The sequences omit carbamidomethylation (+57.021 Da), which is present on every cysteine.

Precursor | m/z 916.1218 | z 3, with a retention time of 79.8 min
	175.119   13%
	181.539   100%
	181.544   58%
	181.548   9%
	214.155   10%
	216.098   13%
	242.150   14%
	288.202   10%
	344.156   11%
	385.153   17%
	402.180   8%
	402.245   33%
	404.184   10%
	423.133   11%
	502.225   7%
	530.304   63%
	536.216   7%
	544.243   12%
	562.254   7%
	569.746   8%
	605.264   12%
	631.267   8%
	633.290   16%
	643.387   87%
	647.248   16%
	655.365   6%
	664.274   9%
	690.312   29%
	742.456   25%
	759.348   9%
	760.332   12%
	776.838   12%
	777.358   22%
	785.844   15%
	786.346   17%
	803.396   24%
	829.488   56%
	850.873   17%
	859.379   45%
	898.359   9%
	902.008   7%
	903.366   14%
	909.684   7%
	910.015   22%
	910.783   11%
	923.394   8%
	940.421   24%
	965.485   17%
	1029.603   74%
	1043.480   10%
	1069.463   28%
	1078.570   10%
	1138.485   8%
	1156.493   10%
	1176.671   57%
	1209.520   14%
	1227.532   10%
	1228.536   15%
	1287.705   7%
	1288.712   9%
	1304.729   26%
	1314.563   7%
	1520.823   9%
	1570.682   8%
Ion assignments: 643.387 = y5+, 1029.603 = y9+, 530.304 = y4+, 1176.671 = y10+, 829.488 = y7+, 402.245 = y3+, 1069.463 = b8+, 1304.729 = y11+, 742.456 = y6+, 940.421 = b7+, 777.358 = b6+, 385.153 = b3-NH3+, 647.248 = b5-NH3+, 1228.536 = b10+ M+1, 242.150 = b2+, 1209.520 = b10-H2O+, 175.119 = y1+, 216.098 = internal SQ, 760.332 = b6-NH3+, 423.133 = internal CFD, 344.156 = internal SQQ, 1156.493 = b9+, 288.202 = y2+, 1227.532 = b10+, 214.155 = a2+, 664.274 = b5+, 1288.712 = y11-NH3+ M+1, 759.348 = b6-H2O+, 402.180 = b3+, 1570.682 = b13+, 923.394 = b7-NH3+, 1138.485 = b9-H2O+, 1314.563 = b11+, 536.216 = internal ICFD, 1287.705 = y11-NH3+
Possible sequences:
- QICFDLYESASQQFLSSVIQNLR: almost certain, 99%
Elemental formula: C121H188N32O39S | Precursor mass error: +0.1 ppm | Intensity explained: 59% | Bond coverage: 19 of 22 | Protein match: 26S proteasome non-ATPase regulatory subunit 1 (PSMD1, Q99460) | Neutral mass: 2745.344 Da | Cleavage: one end was not made by the enzyme | Residues whose order the peaks leave open: Q1-I2, F4-D5, L15-S16

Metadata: The specimen is from Homo sapiens. Sample details: treatment: in situ SDA crosslinking with UV; fraction: SEC fraction 5. Protein digestion was performed with trypsin. Mass spectrometer used: Orbitrap Eclipse.